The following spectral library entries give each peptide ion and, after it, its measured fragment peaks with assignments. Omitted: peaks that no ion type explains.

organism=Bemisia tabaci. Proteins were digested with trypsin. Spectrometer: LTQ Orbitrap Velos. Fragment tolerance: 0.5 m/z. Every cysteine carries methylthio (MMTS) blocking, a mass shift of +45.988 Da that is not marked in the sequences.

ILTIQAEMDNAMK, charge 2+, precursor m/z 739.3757
- [1252.4, 211] = y11 M+1
- [1251.4, 454] = y11
- [1150.4, 253] = y10
- [1038.3, 363] = y9 M+1
- [1037.3, 757] = y9
- [1020.3, 179] = y9-NH3
- [1015.5, 238] = b9
- [910.3, 404] = y8 M+1
- [909.2, 999] = y8
- [839.4, 196] = y7 M+1
- [838.3, 531] = y7
- [730.3, 888] = precursor-H2O 2+
- [709.2, 416] = y6
- [626.4, 348] = y11 2+
- [622.2, 241] = b6-H2O
- [578.3, 213] = y5
- [569.4, 155] = b5
- [551.4, 145] = b5-H2O
Match confidence: confident, 99%

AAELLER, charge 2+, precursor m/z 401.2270
- [730.4, 36] = y6
- [660.3, 76] = y5 M+1
- [659.4, 999] = y5
- [641.5, 38] = y5-H2O
- [627.3, 99] = b6
- [531.3, 62] = y4 M+1
- [530.3, 615] = y4
- [498.3, 243] = b5
- [470.4, 40] = a5
- [418.4, 36] = y3 M+1
- [417.4, 628] = y3
- [392.7, 585] = precursor-H2O 2+
- [385.5, 313] = b4
- [366.1, 102] = y6 2+
- [330.5, 198] = y5 2+
- [321.4, 106] = y5-H2O 2+
- [304.4, 273] = y2
- [272.2, 221] = b3
- [175.1, 130] = y1
- [143.0, 209] = b2
Match confidence: confident, 98%

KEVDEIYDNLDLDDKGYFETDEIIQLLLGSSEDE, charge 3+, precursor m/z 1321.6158
- [1742.8, 212] = b30 2+
- [1699.5, 91] = b29 2+
- [1670.9, 999] = b28 2+
- [1625.4, 77] = y28 2+
- [1614.3, 506] = b27 2+
- [1605.5, 72] = b27-H2O 2+
- [1562.6, 70] = b13
- [1557.8, 409] = b26 2+
- [1549.2, 116] = b26-NH3 2+ or b26-H2O 2+
- [1543.8, 93] = y27 2+ or y14-NH3
- [1501.3, 408] = b25 2+
- [1447.6, 69] = b12
- [1437.2, 440] = b24 2+
- [1380.7, 114] = b23 2+
- [1219.5, 118] = b10
- [1090.5, 188] = y10
- [1087.1, 111] = b18 2+
- [849.5, 128] = y8
- [736.3, 92] = y7
- [623.3, 80] = y6
Match confidence: confident, 99%